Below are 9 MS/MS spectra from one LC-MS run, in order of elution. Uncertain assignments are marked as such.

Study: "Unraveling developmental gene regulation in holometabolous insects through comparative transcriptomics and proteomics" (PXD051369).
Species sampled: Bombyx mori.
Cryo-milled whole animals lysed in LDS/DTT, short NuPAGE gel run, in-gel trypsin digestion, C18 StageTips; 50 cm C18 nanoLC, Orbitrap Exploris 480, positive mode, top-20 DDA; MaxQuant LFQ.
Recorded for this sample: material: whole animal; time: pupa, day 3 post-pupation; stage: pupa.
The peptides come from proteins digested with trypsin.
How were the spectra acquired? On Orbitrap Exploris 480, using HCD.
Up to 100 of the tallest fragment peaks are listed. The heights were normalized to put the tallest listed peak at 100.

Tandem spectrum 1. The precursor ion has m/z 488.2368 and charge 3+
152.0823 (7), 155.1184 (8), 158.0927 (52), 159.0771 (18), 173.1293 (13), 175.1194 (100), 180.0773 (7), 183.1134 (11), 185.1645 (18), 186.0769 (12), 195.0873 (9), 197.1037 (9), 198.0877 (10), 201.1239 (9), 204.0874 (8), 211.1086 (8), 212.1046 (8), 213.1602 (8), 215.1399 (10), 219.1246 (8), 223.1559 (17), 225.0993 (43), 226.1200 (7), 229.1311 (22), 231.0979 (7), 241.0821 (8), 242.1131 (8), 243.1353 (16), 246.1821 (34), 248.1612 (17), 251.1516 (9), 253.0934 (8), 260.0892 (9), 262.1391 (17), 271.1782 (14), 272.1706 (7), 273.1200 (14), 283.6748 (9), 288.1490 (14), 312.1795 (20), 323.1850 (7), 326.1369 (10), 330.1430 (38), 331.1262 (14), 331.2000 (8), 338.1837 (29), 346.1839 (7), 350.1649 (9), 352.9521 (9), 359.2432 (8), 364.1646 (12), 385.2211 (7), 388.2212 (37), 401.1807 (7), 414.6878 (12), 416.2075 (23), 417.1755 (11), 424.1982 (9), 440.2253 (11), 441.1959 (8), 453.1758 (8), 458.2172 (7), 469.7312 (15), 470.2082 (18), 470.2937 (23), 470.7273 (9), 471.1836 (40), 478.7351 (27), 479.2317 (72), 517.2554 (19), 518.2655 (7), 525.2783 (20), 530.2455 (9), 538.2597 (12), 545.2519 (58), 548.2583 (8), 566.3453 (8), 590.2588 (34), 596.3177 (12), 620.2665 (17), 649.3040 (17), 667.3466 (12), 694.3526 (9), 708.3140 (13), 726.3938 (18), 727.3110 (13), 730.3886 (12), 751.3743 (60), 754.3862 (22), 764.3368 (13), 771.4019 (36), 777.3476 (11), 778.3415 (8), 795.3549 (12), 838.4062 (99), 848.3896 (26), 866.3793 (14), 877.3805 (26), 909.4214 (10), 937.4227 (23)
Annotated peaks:
- y3, 331.2000
- y4, 388.2212
- y5, 525.2783
- y6, 596.3177
- y7, 667.3466
- y8, 754.3862
- b2, 288.1490
- b3, 416.2075
- b4, 545.2519
- b5, 708.3140
- b6, 795.3549
- b7, 866.3793
- b8, 937.4227
- b6-H2O, 777.3476
- a4, 517.2554
- a8, 909.4214
Putative peptide: RMQEYSAAHGPSK isolated at M+1
Chance of being right: 99%
Close rivals: n/a
Protein's organism: Bombyx mori

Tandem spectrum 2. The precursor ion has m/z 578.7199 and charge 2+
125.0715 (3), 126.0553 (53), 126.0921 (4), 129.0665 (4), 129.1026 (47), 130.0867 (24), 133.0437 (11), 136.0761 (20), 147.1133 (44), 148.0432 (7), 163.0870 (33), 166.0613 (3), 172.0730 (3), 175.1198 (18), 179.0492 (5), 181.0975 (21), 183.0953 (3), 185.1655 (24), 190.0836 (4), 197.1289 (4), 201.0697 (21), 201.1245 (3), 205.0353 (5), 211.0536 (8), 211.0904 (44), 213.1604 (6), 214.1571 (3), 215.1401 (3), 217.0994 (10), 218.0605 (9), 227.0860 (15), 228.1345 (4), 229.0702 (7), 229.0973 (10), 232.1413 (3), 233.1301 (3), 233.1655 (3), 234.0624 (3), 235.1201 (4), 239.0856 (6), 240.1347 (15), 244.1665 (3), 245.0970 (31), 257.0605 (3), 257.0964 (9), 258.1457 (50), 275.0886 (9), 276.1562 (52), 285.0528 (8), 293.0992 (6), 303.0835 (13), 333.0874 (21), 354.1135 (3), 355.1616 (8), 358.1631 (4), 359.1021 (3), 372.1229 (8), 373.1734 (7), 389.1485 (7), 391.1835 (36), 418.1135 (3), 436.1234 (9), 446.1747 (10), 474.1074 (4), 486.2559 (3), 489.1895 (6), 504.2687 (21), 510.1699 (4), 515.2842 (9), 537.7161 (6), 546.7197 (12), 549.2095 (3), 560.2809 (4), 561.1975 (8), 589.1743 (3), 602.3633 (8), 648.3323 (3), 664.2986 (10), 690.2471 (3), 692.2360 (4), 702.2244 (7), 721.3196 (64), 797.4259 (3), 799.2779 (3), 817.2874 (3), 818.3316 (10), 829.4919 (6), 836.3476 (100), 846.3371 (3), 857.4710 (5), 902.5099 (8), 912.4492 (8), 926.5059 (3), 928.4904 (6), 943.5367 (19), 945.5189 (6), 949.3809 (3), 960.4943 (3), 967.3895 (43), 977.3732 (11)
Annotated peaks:
- y1, 147.1133
- y2, 276.1562
- y3, 391.1835
- y4, 504.2687
- y5, 664.2986
- y6, 721.3196
- y7, 836.3476
- y8, 967.3895
- b3, 436.1234
- y1-H2O, 129.1026
- y1-NH3, 130.0867
- y2-H2O, 258.1457
- y3-H2O, 373.1734
- y4-H2O, 486.2559
- y7-H2O, 818.3316
- y8-H2O, 949.3809
- b2-CH4SO, 257.0964
- b2-H2O, 303.0835
- b3-CH4SO, 372.1229
- b3-H2O, 418.1135
- b5-CH4SO, 589.1743
- b7-CH4SO, 817.2874
- a2, 293.0992
- precursor-CH4SO 2+, 546.7197
- int DGC[+57.0215], 333.0874
- int LDE, 358.1631
- int C[+57.0215]LD, 389.1485
- int DGC[+57.0215]L, 446.1747
- imm. C(cam), 133.0437
Putative peptide: [+42.0106]-M[+15.9949]MDGC[+57.0215]LDEK
Chance of being right: 90%
Close rivals: n/a

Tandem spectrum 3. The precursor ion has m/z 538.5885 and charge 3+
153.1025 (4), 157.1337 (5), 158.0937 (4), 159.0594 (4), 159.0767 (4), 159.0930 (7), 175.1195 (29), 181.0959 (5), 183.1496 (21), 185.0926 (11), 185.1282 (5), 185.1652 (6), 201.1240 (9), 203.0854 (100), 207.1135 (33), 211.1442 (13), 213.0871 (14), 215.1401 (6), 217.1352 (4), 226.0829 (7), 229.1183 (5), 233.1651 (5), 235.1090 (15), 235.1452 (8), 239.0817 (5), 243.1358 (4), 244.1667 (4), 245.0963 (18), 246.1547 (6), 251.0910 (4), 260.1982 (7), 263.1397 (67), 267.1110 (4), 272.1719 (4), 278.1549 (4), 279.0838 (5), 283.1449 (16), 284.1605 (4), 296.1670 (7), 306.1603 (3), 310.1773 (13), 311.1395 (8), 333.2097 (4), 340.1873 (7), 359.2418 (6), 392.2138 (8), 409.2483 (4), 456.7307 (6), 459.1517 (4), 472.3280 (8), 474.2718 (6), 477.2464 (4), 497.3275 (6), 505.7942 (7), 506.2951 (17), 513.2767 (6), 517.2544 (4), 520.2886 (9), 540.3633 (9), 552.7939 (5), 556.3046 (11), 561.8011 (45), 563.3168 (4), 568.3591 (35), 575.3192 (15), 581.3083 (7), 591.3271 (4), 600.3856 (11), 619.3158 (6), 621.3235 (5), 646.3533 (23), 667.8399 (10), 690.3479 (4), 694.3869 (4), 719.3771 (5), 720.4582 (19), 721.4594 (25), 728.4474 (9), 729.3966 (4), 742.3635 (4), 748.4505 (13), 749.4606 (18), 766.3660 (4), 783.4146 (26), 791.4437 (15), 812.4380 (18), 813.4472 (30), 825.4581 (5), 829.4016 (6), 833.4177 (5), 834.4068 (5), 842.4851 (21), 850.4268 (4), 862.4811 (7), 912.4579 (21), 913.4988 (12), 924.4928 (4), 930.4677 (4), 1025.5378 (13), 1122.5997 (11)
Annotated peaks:
- y1, 175.1195
- y4, 474.2718
- y5, 575.3192
- y6, 646.3533
- y7, 783.4146
- y7 2+, 392.2138
- y8, 912.4579
- y8 2+, 456.7307
- y9, 1025.5378
- y9 2+, 513.2767
- y10, 1122.5997
- y10 2+, 561.8011
- y11 2+, 619.3158
- y12 2+, 667.8399
- b2, 279.0838
- y1-NH3, 158.0937
- y10-H2O 2+, 552.7939
- a2, 251.0910
- int PLE, 340.1873
- int PLEH, 477.2464
Putative peptide: MM[+15.9949]PDPLEHATGLER isolated at M+1
Chance of being right: 65%
Close rivals: M[+15.9949]MPDPLEHATGLER isolated at M+1 30%
These differ only in where the modification sits.
Protein's organism: Bombyx mori

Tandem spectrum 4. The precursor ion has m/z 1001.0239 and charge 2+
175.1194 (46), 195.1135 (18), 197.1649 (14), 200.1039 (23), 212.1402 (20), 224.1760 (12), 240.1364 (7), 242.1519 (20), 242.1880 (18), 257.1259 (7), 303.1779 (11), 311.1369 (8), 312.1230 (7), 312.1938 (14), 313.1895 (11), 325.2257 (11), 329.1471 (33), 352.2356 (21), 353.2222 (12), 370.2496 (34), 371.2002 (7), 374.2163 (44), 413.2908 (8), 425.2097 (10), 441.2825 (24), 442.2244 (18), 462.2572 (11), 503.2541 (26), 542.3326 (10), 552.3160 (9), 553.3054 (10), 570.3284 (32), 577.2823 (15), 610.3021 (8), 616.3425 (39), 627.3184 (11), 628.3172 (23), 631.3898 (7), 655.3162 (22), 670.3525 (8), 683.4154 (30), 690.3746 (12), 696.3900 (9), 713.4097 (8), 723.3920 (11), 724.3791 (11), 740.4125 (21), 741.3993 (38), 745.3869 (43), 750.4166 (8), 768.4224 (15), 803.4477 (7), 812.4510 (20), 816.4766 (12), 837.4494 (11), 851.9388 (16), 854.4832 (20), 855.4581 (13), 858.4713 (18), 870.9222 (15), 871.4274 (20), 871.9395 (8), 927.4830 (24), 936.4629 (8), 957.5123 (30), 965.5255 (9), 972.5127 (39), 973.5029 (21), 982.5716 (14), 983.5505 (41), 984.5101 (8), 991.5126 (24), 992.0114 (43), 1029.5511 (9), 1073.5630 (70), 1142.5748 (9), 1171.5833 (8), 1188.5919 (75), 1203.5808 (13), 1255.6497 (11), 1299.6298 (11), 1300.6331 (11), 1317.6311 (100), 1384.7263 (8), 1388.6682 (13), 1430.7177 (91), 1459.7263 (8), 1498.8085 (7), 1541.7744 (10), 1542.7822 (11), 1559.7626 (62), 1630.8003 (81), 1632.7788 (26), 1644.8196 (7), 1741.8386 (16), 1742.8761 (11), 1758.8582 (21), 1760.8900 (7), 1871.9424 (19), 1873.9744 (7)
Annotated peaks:
- y1, 175.1194
- y2, 303.1779
- y3, 374.2163
- y4, 503.2541
- y5, 616.3425
- y6, 745.3869
- y7, 858.4713
- y8, 972.5127
- y9, 1073.5630
- y10, 1188.5919
- y11, 1317.6311
- y12, 1430.7177
- y13, 1559.7626
- y14, 1630.8003
- y15, 1758.8582
- y16, 1871.9424
- b2, 242.1880
- b3, 370.2496
- b4, 441.2825
- b5, 570.3284
- b6, 683.4154
- b7, 812.4510
- b8, 927.4830
- b10, 1142.5748
- b11, 1255.6497
- y11-H2O, 1299.6298
- y15-NH3, 1741.8386
- y15-H2O 2+, 870.9222
- y15-NH3 2+, 871.4274
- b2-H2O, 224.1760
- b3-H2O, 352.2356
- b3-NH3, 353.2222
- b5-H2O, 552.3160
- b5-NH3, 553.3054
- a4, 413.2908
- a5, 542.3326
- precursor-H2O 2+, 991.5126
- precursor-NH3 2+, 992.0114
- int QA, 200.1039
- int LQ, 242.1519
- int QAE-H2O, 311.1369
- int LQA, 313.1895
- int QAE, 329.1471
- y11-H2O isotope, 1300.6331
Putative peptide: KLQAELEDTNIELEAQR isolated at M+1
Chance of being right: 99%
Close rivals: n/a

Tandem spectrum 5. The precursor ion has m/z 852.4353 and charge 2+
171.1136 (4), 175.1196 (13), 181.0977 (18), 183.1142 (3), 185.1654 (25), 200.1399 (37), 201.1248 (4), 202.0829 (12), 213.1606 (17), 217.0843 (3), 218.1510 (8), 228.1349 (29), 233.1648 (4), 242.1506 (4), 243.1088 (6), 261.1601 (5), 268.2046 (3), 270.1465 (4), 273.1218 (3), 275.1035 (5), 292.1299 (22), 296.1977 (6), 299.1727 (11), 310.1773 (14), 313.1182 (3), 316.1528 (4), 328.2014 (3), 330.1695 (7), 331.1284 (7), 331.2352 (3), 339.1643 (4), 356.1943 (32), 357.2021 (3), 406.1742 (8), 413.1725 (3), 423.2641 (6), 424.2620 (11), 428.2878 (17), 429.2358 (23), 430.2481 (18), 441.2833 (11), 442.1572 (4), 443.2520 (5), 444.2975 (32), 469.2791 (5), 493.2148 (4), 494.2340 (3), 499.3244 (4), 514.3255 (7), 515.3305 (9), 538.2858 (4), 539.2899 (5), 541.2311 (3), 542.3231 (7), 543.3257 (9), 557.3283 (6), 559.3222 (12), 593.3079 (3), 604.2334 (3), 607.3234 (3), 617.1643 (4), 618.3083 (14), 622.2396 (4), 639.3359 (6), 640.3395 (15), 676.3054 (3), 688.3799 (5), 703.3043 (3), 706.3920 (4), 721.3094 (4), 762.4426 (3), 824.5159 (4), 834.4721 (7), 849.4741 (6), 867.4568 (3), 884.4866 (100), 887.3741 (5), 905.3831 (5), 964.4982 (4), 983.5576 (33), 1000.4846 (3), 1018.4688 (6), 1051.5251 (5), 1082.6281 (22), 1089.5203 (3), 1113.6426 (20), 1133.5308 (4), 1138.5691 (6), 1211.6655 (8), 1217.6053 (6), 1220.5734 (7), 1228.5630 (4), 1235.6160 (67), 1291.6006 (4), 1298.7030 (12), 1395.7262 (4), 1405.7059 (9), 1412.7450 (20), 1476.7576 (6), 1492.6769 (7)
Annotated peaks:
- y1, 175.1196
- y4, 444.2975
- y5, 559.3222
- y8, 884.4866
- y9, 983.5576
- y10, 1082.6281
- y11, 1211.6655
- y12, 1298.7030
- y13, 1412.7450
- b2, 292.1299
- b3, 406.1742
- b6, 721.3094
- y8-NH3, 867.4568
- y13-NH3, 1395.7262
- b2-NH3, 275.1035
- b5-H2O, 604.2334
- b6-H2O, 703.3043
- int VVP, 296.1977
- int NSE-H2O, 313.1182
- int SEV, 316.1528
- int NSE, 331.1284
Putative peptide: YQNSEVVPVEN[+0.9840]GVIR
Chance of being right: 99%
Close rivals: n/a

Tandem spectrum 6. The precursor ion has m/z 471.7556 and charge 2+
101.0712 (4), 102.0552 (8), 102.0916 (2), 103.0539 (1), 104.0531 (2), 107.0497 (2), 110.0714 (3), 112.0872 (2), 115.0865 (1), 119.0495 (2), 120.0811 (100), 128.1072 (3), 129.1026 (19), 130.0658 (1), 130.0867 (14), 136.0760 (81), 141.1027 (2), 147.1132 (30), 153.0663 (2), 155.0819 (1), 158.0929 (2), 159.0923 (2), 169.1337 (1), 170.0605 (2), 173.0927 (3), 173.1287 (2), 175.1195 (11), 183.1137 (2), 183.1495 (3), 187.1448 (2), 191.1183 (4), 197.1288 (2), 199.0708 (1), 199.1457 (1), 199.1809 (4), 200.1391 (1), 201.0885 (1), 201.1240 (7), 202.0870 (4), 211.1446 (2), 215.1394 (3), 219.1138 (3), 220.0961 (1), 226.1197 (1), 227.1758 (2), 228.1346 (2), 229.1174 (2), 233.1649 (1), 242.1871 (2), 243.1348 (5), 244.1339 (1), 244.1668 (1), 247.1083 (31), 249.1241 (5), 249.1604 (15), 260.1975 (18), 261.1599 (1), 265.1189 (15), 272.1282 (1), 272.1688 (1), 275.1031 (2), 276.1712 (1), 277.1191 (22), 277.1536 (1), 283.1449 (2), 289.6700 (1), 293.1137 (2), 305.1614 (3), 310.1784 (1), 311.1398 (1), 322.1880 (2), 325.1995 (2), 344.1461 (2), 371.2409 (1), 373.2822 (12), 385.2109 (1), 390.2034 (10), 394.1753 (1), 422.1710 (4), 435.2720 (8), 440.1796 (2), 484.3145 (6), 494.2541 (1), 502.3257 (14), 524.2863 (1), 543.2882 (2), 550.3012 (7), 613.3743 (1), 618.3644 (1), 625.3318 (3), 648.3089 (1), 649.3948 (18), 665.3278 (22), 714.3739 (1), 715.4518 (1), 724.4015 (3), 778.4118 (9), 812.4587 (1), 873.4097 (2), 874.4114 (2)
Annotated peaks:
- y1, 147.1132
- y2, 260.1975
- y3, 373.2822
- y4, 502.3257
- y5, 649.3948
- y5 2+, 325.1995
- y6, 812.4587
- b2, 293.1137
- b3, 440.1796
- y1-H2O, 129.1026
- y1-NH3, 130.0867
- y2-H2O, 242.1871
- y4-H2O, 484.3145
- b2-H2O, 275.1031
- b3-H2O, 422.1710
- a1, 102.0552
- a2, 265.1189
- int LL-CO, 199.1809
- int EL-CO, 215.1394
- int LL, 227.1758
- int EL, 243.1348
- int FE-CO, 249.1241
- int FE, 277.1191
- int YF-CO, 283.1449
- int YF, 311.1398
- int FEL, 390.2034
- imm. F, 120.0811
- imm. Y, 136.0760
Putative peptide: EYFELLK isolated at M+1
Chance of being right: 99%
Close rivals: n/a

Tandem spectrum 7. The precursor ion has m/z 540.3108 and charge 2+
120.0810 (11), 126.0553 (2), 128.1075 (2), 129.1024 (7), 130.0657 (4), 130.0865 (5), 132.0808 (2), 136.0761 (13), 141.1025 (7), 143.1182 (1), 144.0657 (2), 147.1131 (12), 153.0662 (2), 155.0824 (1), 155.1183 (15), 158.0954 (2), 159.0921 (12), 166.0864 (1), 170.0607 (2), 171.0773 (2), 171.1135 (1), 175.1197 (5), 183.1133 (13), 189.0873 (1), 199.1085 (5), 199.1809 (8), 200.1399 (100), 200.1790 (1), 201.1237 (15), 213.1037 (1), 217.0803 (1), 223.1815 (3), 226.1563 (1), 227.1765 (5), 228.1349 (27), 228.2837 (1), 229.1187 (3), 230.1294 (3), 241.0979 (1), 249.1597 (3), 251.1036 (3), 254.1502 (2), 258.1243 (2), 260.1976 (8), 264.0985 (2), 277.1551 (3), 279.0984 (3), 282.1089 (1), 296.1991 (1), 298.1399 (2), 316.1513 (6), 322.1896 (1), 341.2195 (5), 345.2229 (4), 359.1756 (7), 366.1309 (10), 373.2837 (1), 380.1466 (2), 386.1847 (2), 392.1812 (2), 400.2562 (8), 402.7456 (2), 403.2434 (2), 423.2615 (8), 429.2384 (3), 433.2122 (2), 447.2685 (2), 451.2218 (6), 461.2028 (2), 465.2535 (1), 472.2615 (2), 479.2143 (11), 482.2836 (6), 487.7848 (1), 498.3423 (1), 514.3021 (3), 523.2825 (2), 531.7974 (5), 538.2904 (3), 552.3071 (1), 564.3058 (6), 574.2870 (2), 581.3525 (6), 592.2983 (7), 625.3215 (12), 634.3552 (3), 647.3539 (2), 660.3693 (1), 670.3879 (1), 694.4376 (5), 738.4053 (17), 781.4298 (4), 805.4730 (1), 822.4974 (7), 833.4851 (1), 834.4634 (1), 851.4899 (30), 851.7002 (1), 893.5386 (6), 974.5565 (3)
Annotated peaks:
- y1, 175.1197
- y3, 345.2229
- y4, 482.2836
- y5, 581.3525
- y6, 694.4376
- y7, 822.4974
- y8, 893.5386
- y8 2+, 447.2685
- b2, 258.1243
- b3, 386.1847
- y1-NH3, 158.0954
- y4-NH3, 465.2535
- y7-NH3, 805.4730
- y7-NH3 2+, 403.2434
- a2, 230.1294
- precursor-NH3 2+, 531.7974
- imm. W, 159.0921
Putative peptide: WAQLVHGIR
Chance of being right: 90%
Close rivals: n/a
Protein's organism: Bombyx mori; Termini: one end was not made by the enzyme
Further peaks fit a co-eluting peptide: NILLSDYLK [z=2] - y1 147.1131, b2 228.1349, y2 260.1976, b3 341.2195, y3 423.2615, y4 538.2904, y5 625.3215, y6 738.4053, y7 851.4899

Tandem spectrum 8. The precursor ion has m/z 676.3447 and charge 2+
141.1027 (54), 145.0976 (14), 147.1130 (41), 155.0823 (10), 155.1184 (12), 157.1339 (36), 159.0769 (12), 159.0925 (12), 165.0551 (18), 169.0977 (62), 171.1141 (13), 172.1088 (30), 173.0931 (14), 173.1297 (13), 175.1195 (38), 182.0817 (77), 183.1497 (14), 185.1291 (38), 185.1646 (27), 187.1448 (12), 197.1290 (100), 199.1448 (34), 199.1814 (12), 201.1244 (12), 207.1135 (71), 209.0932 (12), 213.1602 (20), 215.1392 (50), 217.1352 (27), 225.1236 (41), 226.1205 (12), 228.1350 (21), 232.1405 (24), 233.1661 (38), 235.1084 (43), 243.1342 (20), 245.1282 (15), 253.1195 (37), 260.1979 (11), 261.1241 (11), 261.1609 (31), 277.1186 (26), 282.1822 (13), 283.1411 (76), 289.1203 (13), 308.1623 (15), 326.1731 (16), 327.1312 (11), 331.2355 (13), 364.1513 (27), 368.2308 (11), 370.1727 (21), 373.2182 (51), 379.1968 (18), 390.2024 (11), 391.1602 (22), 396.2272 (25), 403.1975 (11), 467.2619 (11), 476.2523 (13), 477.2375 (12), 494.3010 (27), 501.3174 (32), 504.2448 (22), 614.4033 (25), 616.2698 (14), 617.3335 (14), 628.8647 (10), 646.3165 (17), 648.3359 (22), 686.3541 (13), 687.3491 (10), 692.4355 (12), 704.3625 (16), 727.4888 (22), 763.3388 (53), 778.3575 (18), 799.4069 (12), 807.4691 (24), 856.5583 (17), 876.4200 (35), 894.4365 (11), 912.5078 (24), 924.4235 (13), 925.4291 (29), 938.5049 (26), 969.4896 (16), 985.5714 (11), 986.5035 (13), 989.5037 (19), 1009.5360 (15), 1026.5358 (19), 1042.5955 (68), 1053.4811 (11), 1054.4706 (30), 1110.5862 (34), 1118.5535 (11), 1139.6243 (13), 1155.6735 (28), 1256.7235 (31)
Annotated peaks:
- y1, 175.1195
- y2, 232.1405
- y6, 646.3165
- y8, 924.4235
- y9, 1053.4811
- b2, 185.1291
- b6-H2O, 687.3491
- b9-H2O, 986.5035
- a2, 157.1339
- y8 isotope, 925.4291
Putative peptide: ALIEFMAEVDGR isolated at M+1
Chance of being right: 65%
Close rivals: other 35%

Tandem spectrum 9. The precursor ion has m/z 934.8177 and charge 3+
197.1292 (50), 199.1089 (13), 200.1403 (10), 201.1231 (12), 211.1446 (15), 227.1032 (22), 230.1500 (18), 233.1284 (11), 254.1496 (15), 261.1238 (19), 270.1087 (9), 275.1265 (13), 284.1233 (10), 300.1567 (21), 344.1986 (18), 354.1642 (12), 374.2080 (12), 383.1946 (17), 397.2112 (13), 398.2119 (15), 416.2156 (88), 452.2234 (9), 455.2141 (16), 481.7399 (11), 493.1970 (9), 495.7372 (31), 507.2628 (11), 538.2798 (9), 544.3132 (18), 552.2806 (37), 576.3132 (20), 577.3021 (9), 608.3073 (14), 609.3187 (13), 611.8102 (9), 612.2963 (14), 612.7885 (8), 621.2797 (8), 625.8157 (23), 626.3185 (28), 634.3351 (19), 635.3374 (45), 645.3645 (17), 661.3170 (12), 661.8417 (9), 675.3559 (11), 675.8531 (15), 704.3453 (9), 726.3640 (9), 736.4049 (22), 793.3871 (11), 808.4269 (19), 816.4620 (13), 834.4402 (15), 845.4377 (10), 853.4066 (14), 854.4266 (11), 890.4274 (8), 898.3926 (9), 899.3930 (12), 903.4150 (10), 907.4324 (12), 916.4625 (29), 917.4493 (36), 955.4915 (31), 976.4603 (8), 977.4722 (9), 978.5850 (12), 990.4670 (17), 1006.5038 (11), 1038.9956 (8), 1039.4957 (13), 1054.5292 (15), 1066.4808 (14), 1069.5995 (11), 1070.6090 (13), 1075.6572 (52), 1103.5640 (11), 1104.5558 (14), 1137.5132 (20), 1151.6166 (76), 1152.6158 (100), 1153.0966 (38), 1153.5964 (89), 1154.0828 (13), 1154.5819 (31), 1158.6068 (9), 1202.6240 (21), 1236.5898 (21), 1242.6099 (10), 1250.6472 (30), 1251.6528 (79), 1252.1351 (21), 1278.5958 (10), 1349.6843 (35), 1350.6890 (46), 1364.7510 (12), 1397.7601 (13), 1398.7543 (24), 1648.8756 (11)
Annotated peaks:
- y4, 416.2156
- y5, 544.3132
- y6, 645.3645
- y7, 808.4269
- y8, 955.4915
- y10, 1151.6166
- y10 2+, 576.3132
- y12, 1397.7601
- y20 2+, 1153.0966
- y21 2+, 1202.6240
- y22 3+, 834.4402
- b3, 300.1567
- b4, 397.2112
- y4-H2O, 398.2119
- y10 isotope, 1152.6158
- y20 2+ isotope, 1153.5964
- y12 isotope, 1398.7543
Putative peptide: ADLPVGEN[+0.9840]LQDHLFVPVFYTKPGDK isolated at M+2
Chance of being right: 70%
Close rivals: ADLPVGENLQ[+0.9840]DHLFVPVFYTKPGDK isolated at M+2 20%
Protein's organism: Bombyx mori